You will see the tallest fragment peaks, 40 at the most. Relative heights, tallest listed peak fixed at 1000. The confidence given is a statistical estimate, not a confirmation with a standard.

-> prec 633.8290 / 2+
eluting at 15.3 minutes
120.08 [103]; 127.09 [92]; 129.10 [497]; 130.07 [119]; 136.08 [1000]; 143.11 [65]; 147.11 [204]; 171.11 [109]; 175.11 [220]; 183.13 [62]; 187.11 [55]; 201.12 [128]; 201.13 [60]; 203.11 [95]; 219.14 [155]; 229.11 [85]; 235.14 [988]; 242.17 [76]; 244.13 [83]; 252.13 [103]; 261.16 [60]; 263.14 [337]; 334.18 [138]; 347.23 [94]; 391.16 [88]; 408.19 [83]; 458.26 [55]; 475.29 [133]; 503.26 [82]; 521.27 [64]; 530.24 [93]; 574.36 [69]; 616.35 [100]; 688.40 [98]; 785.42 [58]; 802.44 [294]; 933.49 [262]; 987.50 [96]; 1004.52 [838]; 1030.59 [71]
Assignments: 136.08 -> Y immonium | 235.14 -> a_2 | 1004.52 -> y_9 | 263.14 -> b_2 | 802.44 -> y_7 | 933.49 -> y_8 | 334.18 -> b_3 | 475.29 -> y_4 | 688.40 -> y_6 | 987.50 -> y_9-NH3 | 347.23 -> y_3 | 574.36 -> y_5 | 785.42 -> y_7-NH3 | 458.26 -> y_4-NH3
Top candidate: YVAMNNVQSIK
Match confidence: 99%
Could also be: n/a
Calculated monoisotopic mass: 1265.6438 Da
Backbone bonds with an ion: 7 of 10
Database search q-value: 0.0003
Neutral mass: 1265.643 Da
Order taken from the database: Y1-V2, S9-K11

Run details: Digestion enzyme: trypsin.